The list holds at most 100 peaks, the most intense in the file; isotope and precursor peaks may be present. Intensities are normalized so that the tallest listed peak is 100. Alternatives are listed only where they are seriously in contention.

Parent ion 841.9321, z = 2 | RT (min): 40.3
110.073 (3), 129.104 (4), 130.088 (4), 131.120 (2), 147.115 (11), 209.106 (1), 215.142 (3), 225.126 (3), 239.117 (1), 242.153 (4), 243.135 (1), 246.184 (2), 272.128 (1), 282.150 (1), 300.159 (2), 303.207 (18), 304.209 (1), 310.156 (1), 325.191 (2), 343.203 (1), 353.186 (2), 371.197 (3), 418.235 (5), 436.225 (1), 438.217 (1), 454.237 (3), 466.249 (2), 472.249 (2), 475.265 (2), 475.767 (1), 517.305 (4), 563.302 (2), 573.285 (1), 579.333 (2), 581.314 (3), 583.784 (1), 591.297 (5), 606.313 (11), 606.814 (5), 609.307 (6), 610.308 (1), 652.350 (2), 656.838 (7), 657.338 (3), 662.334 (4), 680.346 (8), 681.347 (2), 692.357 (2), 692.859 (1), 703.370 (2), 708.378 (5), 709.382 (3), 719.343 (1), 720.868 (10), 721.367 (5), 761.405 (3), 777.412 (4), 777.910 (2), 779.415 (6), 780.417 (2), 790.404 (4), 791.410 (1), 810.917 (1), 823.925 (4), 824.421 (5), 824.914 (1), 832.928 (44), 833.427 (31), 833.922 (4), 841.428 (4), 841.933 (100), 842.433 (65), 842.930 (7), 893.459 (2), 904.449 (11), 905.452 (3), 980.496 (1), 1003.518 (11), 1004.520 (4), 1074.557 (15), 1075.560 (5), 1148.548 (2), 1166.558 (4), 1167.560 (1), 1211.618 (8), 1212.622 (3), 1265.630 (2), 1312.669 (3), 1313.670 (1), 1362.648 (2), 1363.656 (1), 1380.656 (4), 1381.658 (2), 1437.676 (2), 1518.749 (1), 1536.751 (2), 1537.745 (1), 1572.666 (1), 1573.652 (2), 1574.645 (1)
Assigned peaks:
- 841.933: prec++
- 842.433: prec++ isotope
- 832.928: prec-H2O++
- 833.427: prec-H2O++ isotope
- 303.207: y3
- 1074.557: y11
- 1003.518: y10
- 904.449: y9
- 147.115: y1
- 606.313: y12++
- 720.868: y15++
- 680.346: b7
- 1211.618: y12
- 656.838: y13++
- 842.930: prec++ 2nd isotope
- 609.307: b6
- 779.415: b8
- 418.235: y4
- 591.297: b6-H2O
- 1075.560: y11 isotope
- 721.367: y15++ isotope
- 606.814: y12++ isotope
- 833.922: prec-H2O++ 2nd isotope
- 1004.520: y10 isotope
- 129.104: y1-H2O
- 517.305: y5
- 1380.656: b14
- 777.412: y16++
- 242.153: int. LGA
- 790.404: y8
- 662.334: b7-H2O
- 1166.558: b12
- 130.088: y1-NH3
- 657.338: y13++ isotope
- 1312.669: y13
- 1212.622: y12 isotope
- 905.452: y9 isotope
- 215.142: a2
- 761.405: b8-H2O
- 371.197: b4
- 454.237: b5-H2O
- 581.314: a6
- 225.126: b2-H2O
- 110.073: H immonium
- 692.357: y14++
- 300.159: b3
- 703.370: y7
- 1381.658: b14 isotope
- 1536.751: b16
- 1437.676: b15
- 246.184: y2
- 652.350: a7
- 472.249: b5
- 777.910: y16++ isotope
- 893.459: b9
- 1362.648: b14-H2O
- 1265.630: b13
- 353.186: b4-H2O
- 681.347: b7 isotope
- 1148.548: b12-H2O
- 780.417: b8 isotope
- 1313.670: y13 isotope
- 304.209: y3 isotope
- 239.117: int. TH
- 243.135: b2
- 343.203: a4
- 310.156: int. ATH
- 1537.745: b16 isotope
- 1167.560: b12 isotope
- 610.308: b6 isotope
- 282.150: b3-H2O
- 209.106: int. HA
- 583.784: b12++
- 1363.656: b14-H2O isotope
- 272.128: int. VDG
- 980.496: b10
- 692.859: y14++ isotope
- 719.343: b15++
- 791.410: y8 isotope
- 1518.749: b16-H2O
Possible identities: {"ELGATHAVNSGEVDGVK": "99%"}
Theoretical neutral mass: 1681.8271 Da; Error: +13.4 ppm; Matched intensity: 92%; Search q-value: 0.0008; Protein: Butanediol dehydrogenase (bdhA, A0A1D2L4Z9); Protein positions: 210-226; Organism: Brochothrix thermosphacta; Neutral mass: 1681.850 Da; Cleavage: one end was not made by the enzyme; Stretches of unproven order: G11-E12

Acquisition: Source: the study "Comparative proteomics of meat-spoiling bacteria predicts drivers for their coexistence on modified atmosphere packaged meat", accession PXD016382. Sample details: material: bacterial cells; medium: meat simulation medium; time: exponential growth phase. The protein sample was treated with trypsin for digestion. Instrument used: Q Exactive HF-X. Fragmentation used: HCD.